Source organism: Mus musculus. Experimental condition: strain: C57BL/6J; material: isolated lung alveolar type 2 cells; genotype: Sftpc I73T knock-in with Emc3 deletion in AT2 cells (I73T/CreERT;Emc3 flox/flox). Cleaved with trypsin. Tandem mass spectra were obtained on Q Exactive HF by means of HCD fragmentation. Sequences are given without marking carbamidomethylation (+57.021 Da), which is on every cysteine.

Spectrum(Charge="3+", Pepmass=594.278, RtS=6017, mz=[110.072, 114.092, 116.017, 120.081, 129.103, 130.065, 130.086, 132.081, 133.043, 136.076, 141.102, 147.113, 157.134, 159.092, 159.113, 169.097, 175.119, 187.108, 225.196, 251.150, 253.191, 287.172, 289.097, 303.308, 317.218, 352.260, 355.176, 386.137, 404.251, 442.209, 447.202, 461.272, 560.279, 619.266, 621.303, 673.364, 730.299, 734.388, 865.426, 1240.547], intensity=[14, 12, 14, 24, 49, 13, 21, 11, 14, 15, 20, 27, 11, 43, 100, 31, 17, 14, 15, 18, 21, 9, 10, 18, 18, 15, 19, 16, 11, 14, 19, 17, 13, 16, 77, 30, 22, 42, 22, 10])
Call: SVPAWSCQMICGSGLK (almost certain)
Explained intensity: 62% | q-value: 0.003 | Neutral mass: 1779.812 Da | Specificity: one end was not made by the enzyme | Stretches of unproven order: S1-V2, P3-W5, S6-Q8, G14-L15
Matched peaks: 147.113 = y1 +K, 317.218 = y3 +GL, 159.113 = y3^2+, 404.251 = y4 +S, 461.272 = y5 +G, 621.303 = y6 +C, 734.388 = y7 +I, 865.426 = y8 +M, 1240.547 = y11 +SCQ, 187.108 = b2 +SV, 129.103 = y1-H2O, 130.086 = y1-NH3, 169.097 = b2-H2O, 289.097 = int CQ, 355.176 = int PAW, 442.209 = int PAWS, 730.299 = int PAWSCQ, 133.043 = immonium C(cam), 159.092 = immonium W